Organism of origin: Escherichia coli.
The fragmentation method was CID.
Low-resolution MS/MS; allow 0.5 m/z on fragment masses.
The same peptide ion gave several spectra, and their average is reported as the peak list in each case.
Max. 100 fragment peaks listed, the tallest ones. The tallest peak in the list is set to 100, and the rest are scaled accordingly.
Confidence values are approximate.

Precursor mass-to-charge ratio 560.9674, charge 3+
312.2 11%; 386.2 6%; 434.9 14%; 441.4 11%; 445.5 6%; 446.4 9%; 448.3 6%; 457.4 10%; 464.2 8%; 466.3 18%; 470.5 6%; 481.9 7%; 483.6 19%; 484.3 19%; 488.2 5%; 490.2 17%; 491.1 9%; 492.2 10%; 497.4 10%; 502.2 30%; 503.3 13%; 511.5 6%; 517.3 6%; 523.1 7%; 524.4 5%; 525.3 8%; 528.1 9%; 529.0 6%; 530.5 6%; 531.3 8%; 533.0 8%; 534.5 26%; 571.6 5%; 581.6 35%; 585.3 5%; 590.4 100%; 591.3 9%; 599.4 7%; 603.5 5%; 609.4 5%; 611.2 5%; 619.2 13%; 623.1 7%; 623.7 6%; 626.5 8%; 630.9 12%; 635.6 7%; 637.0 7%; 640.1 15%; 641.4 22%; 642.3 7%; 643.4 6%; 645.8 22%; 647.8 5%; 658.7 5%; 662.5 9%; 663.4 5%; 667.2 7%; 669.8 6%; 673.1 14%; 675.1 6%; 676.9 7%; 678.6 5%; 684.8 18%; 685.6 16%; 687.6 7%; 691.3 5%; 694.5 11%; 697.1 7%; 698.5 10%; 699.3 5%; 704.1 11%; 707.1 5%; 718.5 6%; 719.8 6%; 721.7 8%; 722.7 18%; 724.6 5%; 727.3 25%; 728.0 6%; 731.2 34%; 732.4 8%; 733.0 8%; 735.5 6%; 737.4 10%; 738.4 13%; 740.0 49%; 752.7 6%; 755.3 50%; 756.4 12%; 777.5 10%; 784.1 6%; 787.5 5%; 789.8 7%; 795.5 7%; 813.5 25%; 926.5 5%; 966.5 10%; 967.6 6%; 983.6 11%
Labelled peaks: y7++ 434.9 | y3 441.4 | b5-H2O 484.3 | y8++ 492.2 | b5 502.2 | b5 iso1 503.3 | y10++ 590.4 | b6 599.4 | y11++ 640.1 | y5 641.4 | y5 iso1 642.3 | b13++ 694.5 | b7 698.5 | y6-H2O 737.4 | y13++ 740.0 | y6 755.3 | y6 iso1 756.4 | b8 813.5 | b9 926.5 | y8 983.6
Top candidate: TTSIVPVDLNSLM[+15.9949]FK
Conf.: 99%
Also possible: nothing close
Elemental formula: C75H125N17O24S
Bonds covered: 10 of 14
Organism: Escherichia coli